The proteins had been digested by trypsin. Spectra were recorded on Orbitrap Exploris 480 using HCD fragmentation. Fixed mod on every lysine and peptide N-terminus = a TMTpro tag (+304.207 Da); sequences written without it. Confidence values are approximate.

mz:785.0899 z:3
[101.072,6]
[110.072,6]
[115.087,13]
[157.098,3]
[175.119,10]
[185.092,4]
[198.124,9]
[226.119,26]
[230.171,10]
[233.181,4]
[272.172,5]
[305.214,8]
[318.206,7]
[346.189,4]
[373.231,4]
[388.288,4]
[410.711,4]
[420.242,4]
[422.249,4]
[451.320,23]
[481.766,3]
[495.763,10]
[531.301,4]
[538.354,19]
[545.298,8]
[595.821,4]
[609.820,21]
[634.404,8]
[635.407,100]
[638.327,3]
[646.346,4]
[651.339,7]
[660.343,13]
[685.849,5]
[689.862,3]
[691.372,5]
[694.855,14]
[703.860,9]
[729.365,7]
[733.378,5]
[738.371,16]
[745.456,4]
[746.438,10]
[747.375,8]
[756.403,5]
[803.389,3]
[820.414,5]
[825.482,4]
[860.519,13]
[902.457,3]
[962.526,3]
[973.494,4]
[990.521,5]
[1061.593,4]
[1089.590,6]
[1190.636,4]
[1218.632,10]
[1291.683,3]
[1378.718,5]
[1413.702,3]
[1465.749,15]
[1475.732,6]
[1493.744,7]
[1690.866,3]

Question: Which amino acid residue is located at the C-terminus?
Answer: Lysine, symbol K.

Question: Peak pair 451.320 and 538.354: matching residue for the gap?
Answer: The gap equals 87.034 and corresponds to serine (S), which has a residue mass of 87.032.

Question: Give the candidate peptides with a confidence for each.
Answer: DRDEVAVETSSPQPSK
Match confidence: 99%

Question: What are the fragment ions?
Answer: {"imm(Q)": 101.072, "internal-SP-CO": 157.098, "internal-SP": 185.092, "internal-PQ-CO": 198.124, "internal-PQ": 226.119, "whole tag": 305.214, "y3(2+)": 318.206, "b3(2+)": 346.189, "y4-H2O(2+)": 373.231, "b4(2+)": 410.711, "b1": 420.242, "y5-NH3(2+)": 422.249, "y1": 451.320, "b6(2+)": 495.763, "y2": 538.354, "b7(2+)": 545.298, "b8(2+)": 609.820, "y3": 635.407, "b9-H2O(2+)": 651.339, "b9(2+)": 660.343, "b3": 691.372, "b10-H2O(2+)": 694.855, "b10(2+)": 703.860, "b11-H2O(2+)": 738.371, "y4-H2O": 745.456, "y4-NH3": 746.438, "b11(2+)": 747.375, "b4-NH3": 803.389, "b4": 820.414, "y5": 860.519, "b5-NH3": 902.457, "a6": 962.526, "b6-NH3": 973.494, "b6": 990.521, "a7": 1061.593, "b7": 1089.590, "a8": 1190.636, "b8": 1218.632, "a11": 1465.749, "b11-H2O": 1475.732, "b11": 1493.744}

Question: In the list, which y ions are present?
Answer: y1, y2, y3 and y5.

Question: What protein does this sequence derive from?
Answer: CBP80/20-dependent translation initiation factor (Ctif, Q6PEE2), residues 358 to 373.

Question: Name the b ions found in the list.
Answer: b1, b3, b4, b6, b7, b8, b9, b10 and b11.

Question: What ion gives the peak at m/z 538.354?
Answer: Assignment for m/z 538.354: y2, i.e. the last 2 residues (SK), charge 1+.